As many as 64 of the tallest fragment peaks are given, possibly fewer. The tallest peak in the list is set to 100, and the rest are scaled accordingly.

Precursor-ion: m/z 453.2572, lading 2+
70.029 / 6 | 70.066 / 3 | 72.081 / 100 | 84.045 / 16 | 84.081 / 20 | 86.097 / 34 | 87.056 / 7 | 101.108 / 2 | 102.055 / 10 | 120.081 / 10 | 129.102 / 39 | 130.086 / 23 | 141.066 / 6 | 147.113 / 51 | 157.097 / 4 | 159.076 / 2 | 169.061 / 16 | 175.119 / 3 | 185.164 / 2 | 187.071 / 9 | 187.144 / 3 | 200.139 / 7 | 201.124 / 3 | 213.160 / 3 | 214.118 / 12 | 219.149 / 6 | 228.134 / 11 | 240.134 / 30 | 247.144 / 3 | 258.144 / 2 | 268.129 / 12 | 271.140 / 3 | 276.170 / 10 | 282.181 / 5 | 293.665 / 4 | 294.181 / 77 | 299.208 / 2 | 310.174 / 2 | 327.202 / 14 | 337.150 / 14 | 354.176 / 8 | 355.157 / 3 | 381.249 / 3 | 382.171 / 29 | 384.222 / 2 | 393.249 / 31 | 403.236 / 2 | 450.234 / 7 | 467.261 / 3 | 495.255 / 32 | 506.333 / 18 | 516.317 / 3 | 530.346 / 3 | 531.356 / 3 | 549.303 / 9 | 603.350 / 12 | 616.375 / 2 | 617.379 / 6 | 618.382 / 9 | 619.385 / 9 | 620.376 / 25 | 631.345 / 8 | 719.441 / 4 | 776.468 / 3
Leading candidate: EGVNLVFK
Confidence in the match: 0.99
Explained intensity: 81%
Backbone bonds with an ion: 7 of 7
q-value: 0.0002
From protein: Acetate kinase (ackA, D8DU70)
Residues: 62-69
Precursor neutral mass: 904.500 Da
Order not shown by the fragments: none
Assignments:
imm. V 72.081
imm. E-H2O 84.045
imm. K-NH3 84.081
imm. L/I 86.097
imm. N 87.056
imm. K 101.108
a1 102.055
imm. F 120.081
y1-H2O 129.102
y1-NH3 130.086
y1 147.113
internal-GV 157.097
a2 159.076
b2-H2O 169.061
internal-LV-CO 185.164
b2 187.071
internal-NL-CO 200.139
internal-LV 213.160
internal-VN 214.118
internal-VF-CO 219.149
internal-NL 228.134
internal-VF 247.144
a3 258.144
b3-H2O 268.129
internal-GVN 271.140
y2-H2O 276.170
y2 294.181
internal-VNL 327.202
b4-H2O 382.171
internal-GVNL 384.222
y3 393.249
b5-H2O 495.255
y4 506.333
y5-NH3 603.350
y5 620.376
y6 719.441
y7 776.468

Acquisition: The sample is from Segatella baroniae B14. Sample details: strain: B14; material: cells; medium: M2-B. The enzyme used for digestion was trypsin. Fragment spectra were generated by HCD and measured on Q Exactive HF.